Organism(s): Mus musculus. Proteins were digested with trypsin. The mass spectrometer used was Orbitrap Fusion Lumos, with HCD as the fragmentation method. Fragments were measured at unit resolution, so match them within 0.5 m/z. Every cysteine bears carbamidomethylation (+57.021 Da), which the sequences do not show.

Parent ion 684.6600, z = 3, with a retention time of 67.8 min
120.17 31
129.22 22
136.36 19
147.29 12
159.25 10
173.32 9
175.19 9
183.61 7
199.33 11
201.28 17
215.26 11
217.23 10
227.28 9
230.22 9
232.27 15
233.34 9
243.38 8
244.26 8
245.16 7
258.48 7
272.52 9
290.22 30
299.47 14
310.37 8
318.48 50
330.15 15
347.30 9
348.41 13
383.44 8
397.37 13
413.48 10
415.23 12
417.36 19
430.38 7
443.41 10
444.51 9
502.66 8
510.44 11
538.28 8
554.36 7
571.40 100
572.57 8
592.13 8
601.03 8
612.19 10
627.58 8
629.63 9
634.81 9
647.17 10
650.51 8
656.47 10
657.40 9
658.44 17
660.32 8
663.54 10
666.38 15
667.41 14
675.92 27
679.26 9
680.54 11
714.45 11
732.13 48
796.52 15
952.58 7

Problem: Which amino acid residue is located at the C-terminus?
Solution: The residue is lysine (K).

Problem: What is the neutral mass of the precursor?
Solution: 2050.958 Da, calculated as (m/z − 1.00728) × 3.

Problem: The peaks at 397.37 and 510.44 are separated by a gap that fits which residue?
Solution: They sit 113.07 apart, and that matches leucine or isoleucine (L/I) (residue mass 113.08).

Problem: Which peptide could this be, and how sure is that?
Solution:
  EAFLEFDKDQDGFISYK [confident]

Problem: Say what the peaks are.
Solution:
* 120.17 = imm F
* 129.22 = y1-18
* 136.36 = imm Y
* 147.29 = y1
* 173.32 = a2
* 199.33 = y3^2+
* 201.28 = b2
* 310.37 = y2
* 348.41 = b3
* 397.37 = y3
* 443.41 = b4-18
* 510.44 = y4
* 592.13 = y10-18^2+
* 601.03 = y10^2+
* 658.44 = y11^2+
* 714.45 = y6
* 732.13 = y12^2+
* 796.52 = y13^2+

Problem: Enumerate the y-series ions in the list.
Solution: y1, y2, y3, y4, y6, y10, y11, y12 and y13.

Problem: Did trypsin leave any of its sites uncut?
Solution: It contains 1, located after K8.

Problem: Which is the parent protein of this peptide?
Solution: Calcium-binding protein 5 (Cabp5, Q9JLK3), residues 35 to 51.